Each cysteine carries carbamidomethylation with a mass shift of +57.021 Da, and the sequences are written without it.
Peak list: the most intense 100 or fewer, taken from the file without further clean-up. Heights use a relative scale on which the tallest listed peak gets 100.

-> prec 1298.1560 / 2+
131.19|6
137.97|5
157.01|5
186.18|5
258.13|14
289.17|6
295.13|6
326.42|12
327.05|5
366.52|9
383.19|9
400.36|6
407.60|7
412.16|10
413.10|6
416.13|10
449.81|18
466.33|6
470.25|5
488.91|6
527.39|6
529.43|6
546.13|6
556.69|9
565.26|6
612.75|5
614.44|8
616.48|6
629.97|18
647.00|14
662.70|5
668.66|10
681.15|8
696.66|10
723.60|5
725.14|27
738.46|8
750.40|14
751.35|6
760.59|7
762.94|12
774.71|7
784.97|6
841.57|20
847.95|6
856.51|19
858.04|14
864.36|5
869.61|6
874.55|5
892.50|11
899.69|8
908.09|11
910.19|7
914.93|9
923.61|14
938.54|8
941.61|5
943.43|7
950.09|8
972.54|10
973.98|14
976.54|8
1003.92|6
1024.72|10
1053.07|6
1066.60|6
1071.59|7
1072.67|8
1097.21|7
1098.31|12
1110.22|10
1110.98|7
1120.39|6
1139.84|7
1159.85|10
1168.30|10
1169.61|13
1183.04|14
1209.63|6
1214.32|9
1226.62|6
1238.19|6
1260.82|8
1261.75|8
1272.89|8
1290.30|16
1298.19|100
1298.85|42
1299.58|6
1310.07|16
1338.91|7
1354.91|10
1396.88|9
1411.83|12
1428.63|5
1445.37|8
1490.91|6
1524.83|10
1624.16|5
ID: SVEESDVILVIGANPTDGHPVFGSR (prob. 0.90)
Mods: none; Elemental formula: C113H179N31O39; Monoisotopic mass: 2594.2976 Da; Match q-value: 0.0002; Residues the ladder does not order: S1-L9, G12-N14, T16-D17, G18-P20, F22-R25
Fragment annotation: y4 (466.33) | y5 (565.26) | y15²⁺ (762.94) | y8 (856.51) | b9 (972.54) | b10 (1071.59) | y10 (1072.67) | y11 (1169.61) | y14 (1411.83) | y15 (1524.83)

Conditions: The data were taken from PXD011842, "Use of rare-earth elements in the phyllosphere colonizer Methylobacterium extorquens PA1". Sample organism: Methylorubrum extorquens PA1. Sample details: strain: PA1; material: bacterial cells. enzyme=trypsin. The fragmentation method was HCD, and the measurements were made on Orbitrap Fusion. Low-resolution MS/MS; allow 0.5 m/z on fragment masses.